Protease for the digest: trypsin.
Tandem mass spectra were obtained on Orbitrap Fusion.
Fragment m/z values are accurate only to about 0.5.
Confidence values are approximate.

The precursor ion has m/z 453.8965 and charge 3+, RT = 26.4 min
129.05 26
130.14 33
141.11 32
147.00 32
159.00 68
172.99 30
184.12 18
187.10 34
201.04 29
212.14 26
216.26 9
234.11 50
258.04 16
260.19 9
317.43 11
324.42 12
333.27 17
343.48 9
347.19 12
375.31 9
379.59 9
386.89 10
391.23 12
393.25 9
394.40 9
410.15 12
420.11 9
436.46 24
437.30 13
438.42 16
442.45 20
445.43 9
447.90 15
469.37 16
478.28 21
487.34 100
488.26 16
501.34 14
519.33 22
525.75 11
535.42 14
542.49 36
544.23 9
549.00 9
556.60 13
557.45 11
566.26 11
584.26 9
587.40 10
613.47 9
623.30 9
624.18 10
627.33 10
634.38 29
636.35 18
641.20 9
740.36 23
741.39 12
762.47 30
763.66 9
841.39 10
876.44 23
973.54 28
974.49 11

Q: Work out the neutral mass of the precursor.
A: 1358.668 Da, the result of (m/z minus 1.00728) times 3.

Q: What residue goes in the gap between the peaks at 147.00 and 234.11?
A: Measured gap 87.11 versus residue mass 87.03: a match to serine (S).

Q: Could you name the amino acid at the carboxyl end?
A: Lysine, symbol K.

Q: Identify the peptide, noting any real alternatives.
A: GEAEPNKDSVVSK (prob. 99%)

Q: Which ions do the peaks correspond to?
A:
147.00 → y1
159.00 → a2
187.10 → b2
234.11 → y2
258.04 → b3
260.19 → y5++
333.27 → y3
487.34 → y9++
501.34 → y5-H2O
519.33 → y5
587.40 → y11++
634.38 → y6
762.47 → y7
763.66 → y7 iso1
841.39 → b8
876.44 → y8
973.54 → y9
974.49 → y9 iso1

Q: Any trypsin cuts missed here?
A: Missed sites: 1, after K7.